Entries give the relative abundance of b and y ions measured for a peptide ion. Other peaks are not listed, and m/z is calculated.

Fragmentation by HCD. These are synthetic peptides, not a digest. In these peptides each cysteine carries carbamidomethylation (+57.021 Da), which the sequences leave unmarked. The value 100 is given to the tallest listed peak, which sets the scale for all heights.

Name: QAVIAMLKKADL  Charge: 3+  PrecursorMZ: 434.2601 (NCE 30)
```
132.102 26 (y1);
200.103 4 (b2);
247.129 8 (y2);
299.171 3 (b3);
344.224 14 (y6 2+);
409.744 31 (y7 2+);
428.260 84 (b8 2+);
445.262 100 (y8 2+);
446.261 41 (y4);
501.804 82 (y9 2+);
551.339 19 (y10 2+);
574.356 42 (y5);
585.339 21 (b11 2+);
586.857 7 (y11 2+);
687.440 37 (y6);
818.480 25 (y7);
889.518 25 (y8)
```

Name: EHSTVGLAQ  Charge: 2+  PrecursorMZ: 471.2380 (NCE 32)
```
147.076 100 (y1);
218.114 38 (y2);
267.109 17 (b2);
354.141 7 (b3);
455.188 6 (b4);
554.257 6 (b5);
611.278 28 (b6);
724.362 21 (b7);
795.400 7 (b8)
```

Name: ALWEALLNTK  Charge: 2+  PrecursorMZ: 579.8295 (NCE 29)
```
147.113 10 (y1);
185.128 25 (b2);
362.203 23 (y3);
371.208 12 (b3);
475.287 32 (y4);
487.769 29 (y8 2+);
500.250 8 (b4);
571.287 7 (b5);
588.372 22 (y5);
659.409 100 (y6);
788.451 93 (y7);
974.531 86 (y8)
```

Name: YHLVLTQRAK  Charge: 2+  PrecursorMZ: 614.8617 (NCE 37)
```
147.113 5 (y1);
218.150 2 (y2);
301.130 100 (b2);
374.251 2 (y3);
414.214 40 (b3);
502.310 4 (y4);
506.290 1 (b8 2+);
513.282 4 (b4);
533.330 7 (y9 2+);
603.357 13 (y5);
716.441 29 (y6);
815.510 55 (y7);
928.594 68 (y8)
```